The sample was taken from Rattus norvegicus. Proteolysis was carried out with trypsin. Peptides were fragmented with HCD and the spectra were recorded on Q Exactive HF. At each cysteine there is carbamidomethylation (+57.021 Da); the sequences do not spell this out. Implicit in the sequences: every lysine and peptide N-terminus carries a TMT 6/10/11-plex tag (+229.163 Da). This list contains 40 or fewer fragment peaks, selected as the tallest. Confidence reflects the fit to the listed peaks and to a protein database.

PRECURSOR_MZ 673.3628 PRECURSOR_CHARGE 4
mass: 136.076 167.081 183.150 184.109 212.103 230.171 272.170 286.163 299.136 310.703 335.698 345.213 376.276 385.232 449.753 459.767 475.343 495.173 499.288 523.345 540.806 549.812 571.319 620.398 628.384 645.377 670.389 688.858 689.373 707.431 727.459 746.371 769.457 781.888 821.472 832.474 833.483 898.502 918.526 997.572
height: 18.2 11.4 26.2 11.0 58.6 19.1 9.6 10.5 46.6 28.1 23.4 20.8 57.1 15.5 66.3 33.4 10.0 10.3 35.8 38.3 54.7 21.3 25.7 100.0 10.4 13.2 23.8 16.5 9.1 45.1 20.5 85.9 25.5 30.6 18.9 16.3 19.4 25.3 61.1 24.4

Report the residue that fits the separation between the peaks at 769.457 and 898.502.
Observed difference: 129.045. Matching residue: glutamate (E). Residue mass: 129.043.

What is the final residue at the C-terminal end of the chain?
Lysine (K).

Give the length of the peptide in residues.
The peptide has 20 residues.

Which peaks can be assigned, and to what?
y1 = 376.276, y2 = 523.345, y3 = 620.398, y3^2 = 310.703, y4 = 707.431, y5 = 821.472, y6 = 918.526, y6^2 = 459.767, b3 = 571.319, b3^2 = 286.163, b4 = 670.389, b4^2 = 335.698, b5 = 769.457, b5^2 = 385.232, b6 = 898.502, b6^2 = 449.753, b7 = 997.572, b7^2 = 499.288, b8^2 = 549.812, b10^2 = 688.858, b11^2 = 746.371, b12^2 = 781.888, y4-H2O^2 = 345.213, b8-H2O^2 = 540.806, PN-CO internal = 184.109, PN internal = 212.103, PNS internal = 299.136, TYDD internal = 495.173, Y immonium = 136.076, tag ion = 230.171

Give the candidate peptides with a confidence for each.
GFHVVEVTYDDAPIPNSPFK 0.99

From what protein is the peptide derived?
Filamin B (Flnb, A0A0G2JXT8), residues 1300 to 1319.

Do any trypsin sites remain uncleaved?
Count: 0.

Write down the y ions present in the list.
y1, y2, y3, y4, y5 and y6.

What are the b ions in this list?
b3, b4, b5, b6, b7, b8, b10, b11 and b12.